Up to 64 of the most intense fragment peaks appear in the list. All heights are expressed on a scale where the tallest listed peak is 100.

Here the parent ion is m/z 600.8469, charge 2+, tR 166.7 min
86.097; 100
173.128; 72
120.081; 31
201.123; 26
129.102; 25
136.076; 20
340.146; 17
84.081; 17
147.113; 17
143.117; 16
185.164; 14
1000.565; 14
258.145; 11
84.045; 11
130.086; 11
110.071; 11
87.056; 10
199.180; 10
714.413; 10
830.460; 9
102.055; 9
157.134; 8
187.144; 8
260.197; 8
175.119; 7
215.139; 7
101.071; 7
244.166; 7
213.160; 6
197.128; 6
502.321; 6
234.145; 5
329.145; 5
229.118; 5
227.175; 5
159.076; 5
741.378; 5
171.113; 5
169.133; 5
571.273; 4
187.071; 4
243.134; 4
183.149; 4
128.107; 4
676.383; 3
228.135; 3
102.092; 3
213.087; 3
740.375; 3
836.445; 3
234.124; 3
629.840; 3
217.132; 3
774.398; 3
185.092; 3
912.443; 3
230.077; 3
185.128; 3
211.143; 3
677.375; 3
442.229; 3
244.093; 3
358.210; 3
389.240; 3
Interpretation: SIGINDVLEIK (very strong)
Modifications: none | Formula: C53H93N13O18 | Calculated mass: 1199.6762 Da | Bond coverage: 7 of 10 | Neutral mass: 1199.679 Da
Peak identities:
147.113: y1
260.197: y2
389.240: y3
502.321: y4
830.460: y7
1000.565: y9
201.123: b2
258.145: b3
129.102: y1-H2O
130.086: y1-NH3
173.128: a2
143.117: internal-IG-CO
171.113: internal-IG
185.164: internal-VL-CO
213.160: internal-VL
215.139: internal-LE-CO
228.135: internal-IN
230.077: internal-ND
243.134: internal-LE
329.145: internal-NDV
442.229: internal-INDV
84.045: imm. E-H2O
84.081: imm. K-NH3
86.097: imm. L/I
87.056: imm. N
102.055: imm. E

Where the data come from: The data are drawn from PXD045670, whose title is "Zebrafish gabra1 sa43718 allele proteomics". Taxon: Danio rerio. Conditions of this sample: material: whole brain homogenate. Proteolysis: trypsin. Data were collected on Q Exactive.